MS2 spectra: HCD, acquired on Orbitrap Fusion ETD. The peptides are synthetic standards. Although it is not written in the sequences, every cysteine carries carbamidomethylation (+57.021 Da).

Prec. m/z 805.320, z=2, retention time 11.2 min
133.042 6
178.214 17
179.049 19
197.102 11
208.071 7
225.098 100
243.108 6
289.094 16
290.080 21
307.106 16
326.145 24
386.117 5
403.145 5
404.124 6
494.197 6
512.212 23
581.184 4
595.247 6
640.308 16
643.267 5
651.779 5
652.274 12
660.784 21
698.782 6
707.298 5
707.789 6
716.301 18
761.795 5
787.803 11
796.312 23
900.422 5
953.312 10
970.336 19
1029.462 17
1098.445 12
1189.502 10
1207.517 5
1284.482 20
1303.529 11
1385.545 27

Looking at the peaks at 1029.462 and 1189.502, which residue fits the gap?
It works out to 160.040, which fits cysteine (C) with carbamidomethylation (residue mass 160.031).

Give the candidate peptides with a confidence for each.
SHTGEKPYECNQC - 0.99

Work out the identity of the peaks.
m/z 133.042: C(cam) immonium
m/z 179.049: y1
m/z 197.102: a2
m/z 225.098: b2
m/z 243.108: int(NQ)
m/z 289.094: y2-H2O
m/z 290.080: y2-NH3
m/z 307.106: y2
m/z 326.145: b3
m/z 403.145: y3-H2O
m/z 404.124: y3-NH3
m/z 494.197: b5-H2O
m/z 512.212: b5
m/z 581.184: y4
m/z 595.247: b10 2+
m/z 640.308: b6
m/z 643.267: b11-H2O 2+
m/z 652.274: b11 2+
m/z 707.298: b12-H2O 2+
m/z 707.789: b12-NH3 2+
m/z 716.301: b12 2+
m/z 761.795: y12 2+
m/z 796.312: parent-H2O 2+
m/z 900.422: b8
m/z 953.312: y7-NH3
m/z 970.336: y7
m/z 1029.462: b9
m/z 1098.445: y8
m/z 1189.502: b10
m/z 1284.482: y10
m/z 1303.529: b11
m/z 1385.545: y11

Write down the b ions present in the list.
b2, b3, b5, b6, b8, b9, b10, b11 and b12.

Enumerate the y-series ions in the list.
y1, y2, y4, y7, y8, y10, y11 and y12.

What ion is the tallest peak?
m/z 225.098: b2, the first 2 residues (SH), charge 1+.

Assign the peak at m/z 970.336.
m/z 970.336 is assigned as y7, that is, the last 7 residues (PYECNQC), charge 1+.